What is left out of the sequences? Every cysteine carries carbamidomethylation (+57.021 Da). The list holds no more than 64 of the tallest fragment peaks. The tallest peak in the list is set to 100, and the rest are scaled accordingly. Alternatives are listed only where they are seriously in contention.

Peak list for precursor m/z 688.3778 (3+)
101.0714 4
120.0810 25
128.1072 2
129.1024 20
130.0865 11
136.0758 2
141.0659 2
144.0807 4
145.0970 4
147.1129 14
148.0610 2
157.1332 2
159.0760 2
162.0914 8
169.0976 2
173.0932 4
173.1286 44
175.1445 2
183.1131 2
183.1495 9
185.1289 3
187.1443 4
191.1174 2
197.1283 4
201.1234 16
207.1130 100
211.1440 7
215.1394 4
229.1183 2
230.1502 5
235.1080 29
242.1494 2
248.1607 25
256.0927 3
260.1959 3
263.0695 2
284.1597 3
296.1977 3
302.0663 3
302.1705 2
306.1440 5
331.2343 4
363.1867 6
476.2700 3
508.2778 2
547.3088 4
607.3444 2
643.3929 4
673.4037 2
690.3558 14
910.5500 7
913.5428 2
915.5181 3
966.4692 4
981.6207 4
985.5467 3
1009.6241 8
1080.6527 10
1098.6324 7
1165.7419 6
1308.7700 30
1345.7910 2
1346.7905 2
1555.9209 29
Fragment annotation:
- 147.1129: y1
- 248.1607: y2
- 363.1867: y3
- 476.2700: y4
- 547.3088: y5
- 913.5428: y9
- 1345.7910: y12
- 673.4037: y12 2+
- 1555.9209: y14
- 235.1080: b2
- 306.1440: b3
- 129.1024: y1-H2O
- 130.0865: y1-NH3
- 230.1502: y2-H2O
- 173.0932: y3-H2O 2+
- 207.1130: a2
- 141.0659: internal AS-H2O
- 157.1332: internal AL-CO
- 159.0760: internal AS
- 183.1495: internal PI-CO
- 185.1289: internal AL
- 197.1283: internal PV
- 201.1234: internal LD-CO
- 211.1440: internal PI
- 229.1183: internal LD
- 242.1494: internal AVA
- 643.3929: internal PILYR
- 120.0810: Imm-F
- 136.0758: Imm-Y
- 1346.7905: y12 iso1
Suggested sequence: SFASDPILYRPVAVALDTK
ID confidence: high, 99%
Mods: none
Elemental formula: C95H151N23O28
Precursor mass error: +0.8 ppm
Bond coverage: 10 of 18
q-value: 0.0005
Precursor neutral mass: 2062.112 Da
Specificity: one end was not made by the enzyme
Residues whose order the peaks leave open: S1-F2, S4-D5, P6-I7, L8-R10, P11-V14

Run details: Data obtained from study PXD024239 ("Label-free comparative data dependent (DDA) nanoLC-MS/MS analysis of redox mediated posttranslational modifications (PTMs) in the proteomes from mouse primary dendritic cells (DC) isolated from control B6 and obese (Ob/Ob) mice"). Sample organism: Mus musculus. Enzyme: trypsin. Tandem mass spectra were obtained on Q Exactive HF.